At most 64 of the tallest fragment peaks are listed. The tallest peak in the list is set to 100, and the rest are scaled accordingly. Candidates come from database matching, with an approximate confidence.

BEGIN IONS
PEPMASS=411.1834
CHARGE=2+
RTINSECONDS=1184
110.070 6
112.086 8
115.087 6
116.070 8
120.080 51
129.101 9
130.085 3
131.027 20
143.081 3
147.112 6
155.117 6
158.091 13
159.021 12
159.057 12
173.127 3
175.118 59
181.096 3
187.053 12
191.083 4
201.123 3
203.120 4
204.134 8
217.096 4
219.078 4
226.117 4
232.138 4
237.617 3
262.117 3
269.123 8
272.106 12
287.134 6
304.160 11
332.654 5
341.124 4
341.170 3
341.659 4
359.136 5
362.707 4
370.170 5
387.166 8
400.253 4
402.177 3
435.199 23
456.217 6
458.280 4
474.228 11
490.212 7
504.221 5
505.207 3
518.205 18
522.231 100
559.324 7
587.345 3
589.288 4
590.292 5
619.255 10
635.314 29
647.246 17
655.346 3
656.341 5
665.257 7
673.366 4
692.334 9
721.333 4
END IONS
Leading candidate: no peptide assigned
Neutral mass: 820.352 Da

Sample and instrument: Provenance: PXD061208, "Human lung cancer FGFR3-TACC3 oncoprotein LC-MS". The sample comes from Homo sapiens. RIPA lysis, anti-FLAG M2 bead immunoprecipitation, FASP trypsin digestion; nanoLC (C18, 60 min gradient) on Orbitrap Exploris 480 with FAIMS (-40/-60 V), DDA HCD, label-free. The sample: strain: A549; material: cell lysate immunoprecipitate; extract: anti-FLAG immunoprecipitation. Protein cleavage by trypsin. The instrument was Orbitrap Exploris 480, and the fragmentation method was HCD.